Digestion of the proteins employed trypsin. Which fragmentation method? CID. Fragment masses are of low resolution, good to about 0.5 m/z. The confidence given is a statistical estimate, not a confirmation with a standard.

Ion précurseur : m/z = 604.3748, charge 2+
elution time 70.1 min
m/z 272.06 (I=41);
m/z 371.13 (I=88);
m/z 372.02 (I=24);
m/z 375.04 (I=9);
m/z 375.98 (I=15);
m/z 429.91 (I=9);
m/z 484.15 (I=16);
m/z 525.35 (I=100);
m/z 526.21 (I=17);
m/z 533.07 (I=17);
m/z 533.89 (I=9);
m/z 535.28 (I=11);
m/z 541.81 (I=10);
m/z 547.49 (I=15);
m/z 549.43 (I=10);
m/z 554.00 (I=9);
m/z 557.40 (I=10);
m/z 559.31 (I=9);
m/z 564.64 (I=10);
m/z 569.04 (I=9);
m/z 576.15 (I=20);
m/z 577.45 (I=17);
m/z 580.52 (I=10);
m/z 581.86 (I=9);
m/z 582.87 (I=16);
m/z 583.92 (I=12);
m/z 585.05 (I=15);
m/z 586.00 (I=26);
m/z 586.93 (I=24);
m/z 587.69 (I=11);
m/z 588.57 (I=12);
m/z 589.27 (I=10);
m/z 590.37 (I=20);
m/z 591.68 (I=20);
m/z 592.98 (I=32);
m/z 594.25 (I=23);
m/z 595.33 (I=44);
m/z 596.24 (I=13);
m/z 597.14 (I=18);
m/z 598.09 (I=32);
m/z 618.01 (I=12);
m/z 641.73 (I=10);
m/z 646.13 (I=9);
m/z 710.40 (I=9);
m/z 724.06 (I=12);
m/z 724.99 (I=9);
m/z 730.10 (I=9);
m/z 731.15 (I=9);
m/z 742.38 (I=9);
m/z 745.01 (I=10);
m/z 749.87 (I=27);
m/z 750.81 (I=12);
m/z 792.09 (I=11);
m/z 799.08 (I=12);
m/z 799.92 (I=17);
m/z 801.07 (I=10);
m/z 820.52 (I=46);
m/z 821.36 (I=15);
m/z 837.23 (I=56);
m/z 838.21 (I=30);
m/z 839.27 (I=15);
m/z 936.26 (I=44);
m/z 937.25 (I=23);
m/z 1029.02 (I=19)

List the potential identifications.
ASPLEIILVPR - almost certain

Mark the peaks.
- 272.06: y2
- 371.13: y3
- 372.02: y3 isotope
- 484.15: y4
- 525.35: y9 2+
- 595.33: precursor-H2O 2+
- 597.14: y5
- 710.40: y6
- 724.06: b7
- 837.23: b8
- 838.21: b8 isotope
- 936.26: b9
- 937.25: b9 isotope

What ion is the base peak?
Ion: y9 2+. m/z: 525.35. Corresponds to the last 9 residues (PLEIILVPR), charge 2+.

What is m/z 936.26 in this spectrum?
Peak at m/z 936.26, assigned b9: the first 9 residues (ASPLEIILV), charge 1+.